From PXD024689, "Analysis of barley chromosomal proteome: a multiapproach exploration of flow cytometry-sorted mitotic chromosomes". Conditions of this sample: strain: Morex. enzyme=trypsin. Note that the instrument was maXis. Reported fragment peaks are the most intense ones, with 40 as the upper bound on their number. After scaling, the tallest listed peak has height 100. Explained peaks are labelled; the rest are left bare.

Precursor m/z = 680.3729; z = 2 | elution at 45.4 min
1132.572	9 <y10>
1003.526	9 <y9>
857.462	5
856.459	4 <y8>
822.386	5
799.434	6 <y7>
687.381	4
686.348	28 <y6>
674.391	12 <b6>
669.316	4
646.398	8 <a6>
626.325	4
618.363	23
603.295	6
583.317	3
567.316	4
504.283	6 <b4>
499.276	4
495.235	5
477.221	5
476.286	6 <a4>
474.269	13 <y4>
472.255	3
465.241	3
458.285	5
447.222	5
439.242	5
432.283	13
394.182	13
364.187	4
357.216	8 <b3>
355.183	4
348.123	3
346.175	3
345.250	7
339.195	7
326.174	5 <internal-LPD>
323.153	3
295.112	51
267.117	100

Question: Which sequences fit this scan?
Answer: KVEFGLPDLEGR
How sure: 0.99
Another precursor seems to contribute: MYVTMDRYENDWSVVK/3 at m/z 679.32, with b2 295.112, y3 345.250, b3 394.182, y4 432.283, y5 618.363